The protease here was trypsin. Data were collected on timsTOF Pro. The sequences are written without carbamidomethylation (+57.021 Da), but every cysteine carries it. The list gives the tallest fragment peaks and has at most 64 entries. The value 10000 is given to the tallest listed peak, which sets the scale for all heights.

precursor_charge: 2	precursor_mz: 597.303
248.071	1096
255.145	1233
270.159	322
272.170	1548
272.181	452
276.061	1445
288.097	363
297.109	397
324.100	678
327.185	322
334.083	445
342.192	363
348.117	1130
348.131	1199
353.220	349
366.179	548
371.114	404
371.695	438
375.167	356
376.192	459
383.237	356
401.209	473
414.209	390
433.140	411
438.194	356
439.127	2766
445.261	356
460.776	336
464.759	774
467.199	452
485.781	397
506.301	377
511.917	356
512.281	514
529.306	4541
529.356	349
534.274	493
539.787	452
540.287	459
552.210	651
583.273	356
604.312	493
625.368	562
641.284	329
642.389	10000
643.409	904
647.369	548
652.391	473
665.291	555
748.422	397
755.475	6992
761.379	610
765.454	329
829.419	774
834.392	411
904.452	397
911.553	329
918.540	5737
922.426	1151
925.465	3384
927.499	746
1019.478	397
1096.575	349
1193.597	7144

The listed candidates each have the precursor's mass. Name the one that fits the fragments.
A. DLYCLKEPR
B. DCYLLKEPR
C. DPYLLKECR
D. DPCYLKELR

B fits best. Matching the b and y ions to the spectrum gives 9 for A, 13 for B, 2 for C and 2 for D.

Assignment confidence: 99%
Peak identities: 642.389 [y5] | 1193.597 [prec] | 755.475 [y6] | 918.540 [y7] | 529.306 [y4] | 439.127 [b3] | 272.170 [y2] | 276.061 [b2] | 255.145 [y2-NH3] | 922.426 [b7] | 248.071 [a2] | 324.100 [internal CY] | 552.210 [b4] | 625.368 [y5-NH3] | 665.291 [b5] | 512.281 [y4-NH3] | 401.209 [y3] | 540.287 [y8++ M+1] | 539.787 [y8++] | 1019.478 [b8]